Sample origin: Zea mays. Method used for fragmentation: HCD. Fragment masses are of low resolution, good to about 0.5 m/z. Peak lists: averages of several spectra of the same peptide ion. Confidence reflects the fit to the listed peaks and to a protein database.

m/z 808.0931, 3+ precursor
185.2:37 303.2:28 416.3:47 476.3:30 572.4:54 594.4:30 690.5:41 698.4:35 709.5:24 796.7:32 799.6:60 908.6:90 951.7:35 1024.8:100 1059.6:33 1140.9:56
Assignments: 908.6 y8, 796.7 y14^2, 1140.9 y20^2, 416.3 b8^2, 594.4 b11^2, 709.5 y13-H2O^2, 476.3 a5, 1024.8 y18^2 or b19^2
Candidate: AATMEDVLREADVISLHPVLDK (60%)